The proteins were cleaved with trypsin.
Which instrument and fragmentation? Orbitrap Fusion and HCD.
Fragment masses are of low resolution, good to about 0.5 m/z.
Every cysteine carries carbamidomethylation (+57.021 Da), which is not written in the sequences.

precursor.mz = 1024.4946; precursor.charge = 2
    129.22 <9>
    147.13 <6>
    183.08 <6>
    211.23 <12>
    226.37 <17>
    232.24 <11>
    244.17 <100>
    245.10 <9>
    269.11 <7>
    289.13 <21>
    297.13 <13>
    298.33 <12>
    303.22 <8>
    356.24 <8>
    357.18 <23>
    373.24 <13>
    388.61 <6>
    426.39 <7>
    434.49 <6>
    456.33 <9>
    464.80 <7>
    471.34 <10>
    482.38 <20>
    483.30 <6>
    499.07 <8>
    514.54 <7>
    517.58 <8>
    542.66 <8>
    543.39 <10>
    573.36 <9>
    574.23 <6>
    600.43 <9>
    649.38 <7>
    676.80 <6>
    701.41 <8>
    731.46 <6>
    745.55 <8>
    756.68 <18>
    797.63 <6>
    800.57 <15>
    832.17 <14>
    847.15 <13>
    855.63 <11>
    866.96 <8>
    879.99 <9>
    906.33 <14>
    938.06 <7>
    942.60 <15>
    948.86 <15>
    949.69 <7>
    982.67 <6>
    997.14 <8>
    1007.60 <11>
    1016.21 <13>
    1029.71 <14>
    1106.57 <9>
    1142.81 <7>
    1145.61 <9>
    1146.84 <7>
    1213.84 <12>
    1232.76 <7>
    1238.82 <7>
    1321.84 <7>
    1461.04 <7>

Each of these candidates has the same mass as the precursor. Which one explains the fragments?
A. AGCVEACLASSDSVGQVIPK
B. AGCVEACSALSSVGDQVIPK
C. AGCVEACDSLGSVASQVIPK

Choice B (AGCVEACSALSSVGDQVIPK).

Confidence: very high
Ion assignments:
y1 147.13
y2 244.17
y3 357.18
y4 456.33
y7 756.68
y8 855.63
y9 942.60
y10 1029.71
y11 1142.81
y12 1213.84
b3 289.13
b9 906.33
b11 1106.57
y2-H2O 226.37
b5-H2O 499.07
b2 or y1-H2O 129.22